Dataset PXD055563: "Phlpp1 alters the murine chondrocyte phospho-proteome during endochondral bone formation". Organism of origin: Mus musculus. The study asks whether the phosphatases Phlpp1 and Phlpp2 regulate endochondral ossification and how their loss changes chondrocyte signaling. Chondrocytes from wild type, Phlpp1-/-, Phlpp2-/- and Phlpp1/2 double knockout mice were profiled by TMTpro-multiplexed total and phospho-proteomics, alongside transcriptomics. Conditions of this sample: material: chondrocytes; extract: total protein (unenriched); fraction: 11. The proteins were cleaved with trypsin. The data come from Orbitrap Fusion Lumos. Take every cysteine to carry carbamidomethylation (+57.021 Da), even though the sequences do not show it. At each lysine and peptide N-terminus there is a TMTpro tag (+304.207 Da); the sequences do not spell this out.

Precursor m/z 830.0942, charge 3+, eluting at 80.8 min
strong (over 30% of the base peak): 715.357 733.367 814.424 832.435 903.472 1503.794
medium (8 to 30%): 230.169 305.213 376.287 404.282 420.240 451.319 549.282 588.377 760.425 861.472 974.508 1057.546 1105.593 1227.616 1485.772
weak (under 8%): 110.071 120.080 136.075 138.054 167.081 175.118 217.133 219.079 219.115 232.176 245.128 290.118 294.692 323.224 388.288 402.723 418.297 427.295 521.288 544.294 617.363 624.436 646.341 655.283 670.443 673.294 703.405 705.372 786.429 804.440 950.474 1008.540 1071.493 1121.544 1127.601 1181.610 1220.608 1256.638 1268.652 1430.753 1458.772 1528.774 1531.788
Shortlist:
  DEPSVAAM(ox)VYPFTGDHK: 0.99
Monoisotopic mass: 2487.2601 Da; Mass error: +0.3 ppm; Matched intensity: 64%; Backbone bonds with an ion: 16 of 16
Matched peaks: 110.071: immonium H, 120.080: immonium F, 136.075: immonium Y, 217.133: int. PF-CO, 219.079: int. AM(ox), 245.128: int. PF, 290.118: int. AAM(ox), 294.692: y2(2+), 305.213: whole tag, 420.240: b1, 451.319: y1, 521.288: a2, 544.294: y7-H2O(2+), 549.282: b2, 588.377: y2, 646.341: b3, 655.283: int. PFTGDH, 703.405: y3, 705.372: a4, 715.357: b4-H2O, 733.367: b4, 760.425: y4, 804.440: a5, 814.424: b5-H2O, 832.435: b5, 861.472: y5, 903.472: b6, 974.508: b7, 1008.540: y6, 1057.546: b8-CH4SO, 1105.593: y7, 1121.544: b8, 1220.608: b9, 1268.652: y8